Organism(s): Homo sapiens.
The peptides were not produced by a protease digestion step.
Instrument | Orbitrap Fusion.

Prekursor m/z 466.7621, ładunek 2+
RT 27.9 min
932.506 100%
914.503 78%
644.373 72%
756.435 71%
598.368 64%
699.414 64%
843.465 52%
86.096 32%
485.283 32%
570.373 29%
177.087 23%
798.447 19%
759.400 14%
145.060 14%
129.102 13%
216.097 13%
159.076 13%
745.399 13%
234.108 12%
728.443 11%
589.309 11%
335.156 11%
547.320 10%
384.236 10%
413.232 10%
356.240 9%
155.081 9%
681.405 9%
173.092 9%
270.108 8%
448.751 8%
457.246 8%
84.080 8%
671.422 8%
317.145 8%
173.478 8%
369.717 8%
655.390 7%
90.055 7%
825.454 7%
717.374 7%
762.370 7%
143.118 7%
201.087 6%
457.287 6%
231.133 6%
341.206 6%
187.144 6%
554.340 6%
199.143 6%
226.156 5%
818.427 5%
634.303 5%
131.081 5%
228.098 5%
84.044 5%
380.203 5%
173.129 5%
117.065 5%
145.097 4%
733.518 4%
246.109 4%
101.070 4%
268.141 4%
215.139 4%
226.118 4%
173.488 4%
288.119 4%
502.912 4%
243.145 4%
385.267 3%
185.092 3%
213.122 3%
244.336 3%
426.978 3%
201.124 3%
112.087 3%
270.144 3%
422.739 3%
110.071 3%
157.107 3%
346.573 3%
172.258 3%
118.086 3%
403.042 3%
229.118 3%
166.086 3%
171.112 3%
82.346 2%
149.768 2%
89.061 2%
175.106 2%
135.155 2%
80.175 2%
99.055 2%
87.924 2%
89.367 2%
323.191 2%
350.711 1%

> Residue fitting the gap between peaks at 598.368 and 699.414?
Gap of 101.046 observed, consistent with residue mass 101.048 for threonine (T).

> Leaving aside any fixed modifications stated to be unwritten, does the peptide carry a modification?
No reportable modification.

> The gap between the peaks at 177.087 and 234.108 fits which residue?
The distance between the peaks is 57.021, which fits the residue mass of glycine (G), 57.021.

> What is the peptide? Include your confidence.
{"RQVTITGSA": 0.99}

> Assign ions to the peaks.
756.435 is b7; 598.368 is b5; 699.414 is b6; 843.465 is b8; 86.096 is imm(L/I); 485.283 is b4; 570.373 is a5; 177.087 is y2; 145.060 is internal GS; 216.097 is y3-H2O; 159.076 is y2-H2O; 234.108 is y3; 728.443 is a7; 335.156 is y4; 384.236 is b3; 413.232 is b8-H2O++; 356.240 is a3; 681.405 is b6-H2O; 671.422 is a6; 317.145 is y4-H2O; 369.717 is b7-H2O++; 90.055 is y1; 825.454 is b8-H2O; 457.287 is a4; 341.206 is b6-H2O++; 187.144 is internal TI-CO; 228.098 is internal TGS-H2O; 84.044 is imm(Q-NH3); 173.129 is internal VT-CO; 117.065 is internal GS-CO; 246.109 is internal TGS; 101.070 is imm(Q); 268.141 is b2-NH3; 215.139 is internal TI; 243.145 is b4++; 201.124 is internal VT; 112.087 is imm(R-NH3)

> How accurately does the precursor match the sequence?
That is an error of +1.0 ppm, since the calculated m/z is 466.7616.